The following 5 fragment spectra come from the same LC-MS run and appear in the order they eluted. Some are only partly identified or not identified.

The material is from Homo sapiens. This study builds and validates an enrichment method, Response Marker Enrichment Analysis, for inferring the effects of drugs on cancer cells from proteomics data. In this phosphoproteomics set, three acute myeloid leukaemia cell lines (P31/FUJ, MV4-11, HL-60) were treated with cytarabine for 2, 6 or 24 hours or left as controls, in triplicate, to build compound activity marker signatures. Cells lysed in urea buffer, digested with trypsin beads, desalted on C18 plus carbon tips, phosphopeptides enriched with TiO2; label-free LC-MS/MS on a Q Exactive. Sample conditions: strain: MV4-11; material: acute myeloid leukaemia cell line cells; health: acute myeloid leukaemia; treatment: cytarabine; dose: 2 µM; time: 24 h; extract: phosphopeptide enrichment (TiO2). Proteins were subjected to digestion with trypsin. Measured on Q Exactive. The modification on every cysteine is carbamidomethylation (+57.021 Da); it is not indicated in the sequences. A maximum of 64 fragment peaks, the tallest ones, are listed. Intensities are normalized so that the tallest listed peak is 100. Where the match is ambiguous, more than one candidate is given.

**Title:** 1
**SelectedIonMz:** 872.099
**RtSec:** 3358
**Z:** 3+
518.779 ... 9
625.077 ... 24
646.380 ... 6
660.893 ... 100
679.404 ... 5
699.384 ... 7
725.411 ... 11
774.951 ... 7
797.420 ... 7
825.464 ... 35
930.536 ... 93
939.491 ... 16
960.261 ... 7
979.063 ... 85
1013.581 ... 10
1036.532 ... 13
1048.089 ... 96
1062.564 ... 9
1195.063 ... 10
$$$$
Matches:
  SGGECS[+79.9663]PPLTVEPPVRPLSATLNR - probable
Molecular formula: C108H181N32O39PS; Theoretical neutral mass: 2613.2622 Da; From protein: Transport and Golgi organization protein 1 homolog (MIA3, Q5JRA6); Species: Homo sapiens
Interpreted peaks:
m/z 660.89: y12++
m/z 930.54: y17++
m/z 979.06: y18++
m/z 825.46: y15++
m/z 725.41: y13++
m/z 1013.58: y19-H3PO4++
m/z 1062.56: y19++
m/z 774.95: y14++

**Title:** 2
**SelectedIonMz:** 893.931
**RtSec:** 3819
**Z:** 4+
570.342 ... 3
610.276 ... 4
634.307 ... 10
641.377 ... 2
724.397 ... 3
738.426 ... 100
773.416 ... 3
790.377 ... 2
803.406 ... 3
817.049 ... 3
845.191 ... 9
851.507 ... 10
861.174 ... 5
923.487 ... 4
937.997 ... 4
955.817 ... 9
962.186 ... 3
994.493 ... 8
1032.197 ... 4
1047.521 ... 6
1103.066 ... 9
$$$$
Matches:
  SS[+79.9663]PQLDPLRKS[+79.9663]PTMEQAVQTASAHLPAPAAVGR via the M+1 peak - outside chance
  S[+79.9663]SPQLDPLRKS[+79.9663]PTMEQAVQTASAHLPAPAAVGR via the M+1 peak - outside chance
  SS[+79.9663]PQLDPLRKSPTMEQAVQTAS[+79.9663]AHLPAPAAVGR via the M+1 peak - outside chance
Interpreted peaks for the leading candidate:
m/z 738.43: y8
m/z 851.51: y9
m/z 994.49: y20-NH3++
m/z 610.28: b6-H3PO4
m/z 773.42: y16++
m/z 570.34: y6
m/z 641.38: y7

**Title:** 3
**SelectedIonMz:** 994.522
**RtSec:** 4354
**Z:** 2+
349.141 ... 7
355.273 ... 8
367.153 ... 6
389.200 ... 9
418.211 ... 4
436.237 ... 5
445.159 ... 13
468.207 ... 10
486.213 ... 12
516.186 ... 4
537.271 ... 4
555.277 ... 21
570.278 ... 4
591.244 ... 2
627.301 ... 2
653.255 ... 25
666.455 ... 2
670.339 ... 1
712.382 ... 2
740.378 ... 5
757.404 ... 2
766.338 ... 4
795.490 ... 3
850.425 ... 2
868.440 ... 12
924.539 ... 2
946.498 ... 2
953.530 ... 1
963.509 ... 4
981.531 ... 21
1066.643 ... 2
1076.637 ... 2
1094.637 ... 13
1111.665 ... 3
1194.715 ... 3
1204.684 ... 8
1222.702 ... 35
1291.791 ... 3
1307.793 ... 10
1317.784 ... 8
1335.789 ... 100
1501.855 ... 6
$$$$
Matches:
  KIIPTLEEGLQLPS[+79.9663]PTAT - probable
Molecular formula: C86H147N20O31P; Theoretical neutral mass: 1987.0279 Da; From protein: Heterogeneous nuclear ribonucleoprotein K (HNRNPK, P61978); Species: Homo sapiens
Interpreted peaks:
m/z 1335.79: b12
m/z 1222.70: b11
m/z 653.26: y6
m/z 555.28: y6-H3PO4
m/z 1094.64: b10
m/z 1307.79: a12
m/z 389.20: y4
m/z 1204.68: b11-H2O
m/z 1317.78: b12-H2O
m/z 355.27: b3
m/z 1501.86: b14-H3PO4
m/z 570.28: internal PTLEE
m/z 766.34: y7
m/z 1194.72: a11
m/z 795.49: b7
m/z 1066.64: a10
m/z 924.54: b8
m/z 627.30: internal PTLEEG
m/z 666.46: b6
m/z 1076.64: b10-H2O

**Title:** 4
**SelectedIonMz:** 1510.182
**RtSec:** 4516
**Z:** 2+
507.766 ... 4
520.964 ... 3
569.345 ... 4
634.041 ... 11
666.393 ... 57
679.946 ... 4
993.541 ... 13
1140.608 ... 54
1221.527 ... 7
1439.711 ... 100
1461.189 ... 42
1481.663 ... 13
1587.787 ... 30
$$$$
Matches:
  KTSFDQDS[+79.9663]DVDIFPSDFPTEPPSLPR via the M+2 peak - outside chance
  KTS[+79.9663]FDQDSDVDIFPSDFPTEPPSLPR via the M+2 peak - outside chance
  KT[+79.9663]SFDQDSDVDIFPSDFPTEPPSLPR via the M+2 peak - outside chance
Interpreted peaks for the leading candidate:
m/z 1439.71: y13
m/z 666.39: y6
m/z 1140.61: y10
m/z 993.54: y9
m/z 569.35: y5

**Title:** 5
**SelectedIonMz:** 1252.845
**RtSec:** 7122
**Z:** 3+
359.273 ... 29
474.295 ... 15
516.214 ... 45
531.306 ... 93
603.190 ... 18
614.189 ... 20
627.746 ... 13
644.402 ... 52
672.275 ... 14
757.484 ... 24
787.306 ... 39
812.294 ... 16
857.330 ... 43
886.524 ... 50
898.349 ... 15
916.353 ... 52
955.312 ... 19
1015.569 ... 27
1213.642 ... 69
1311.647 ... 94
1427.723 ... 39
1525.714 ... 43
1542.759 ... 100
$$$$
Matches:
  ALEN[+0.9840]GDADEPS[+79.9663]FSDPEDFVDDVS[+79.9663]EEELLGDVLK - probable
Molecular formula: C154H232N34O71P2; Theoretical neutral mass: 3755.5064 Da; From protein: Eukaryotic translation initiation factor 3 subunit B (EIF3B, P55884); Species: Homo sapiens
Interpreted peaks:
m/z 1542.76: y14-H3PO4
m/z 531.31: y5
m/z 1213.64: y11-H3PO4
m/z 644.40: y6
m/z 916.35: b9
m/z 886.52: y8
m/z 1525.71: y13
m/z 787.31: b8
m/z 1427.72: y13-H3PO4
m/z 1015.57: y9
m/z 757.48: y7
m/z 614.19: internal PS[+79.9663]FSD
m/z 474.30: y4
m/z 898.35: b9-H2O
m/z 672.28: b7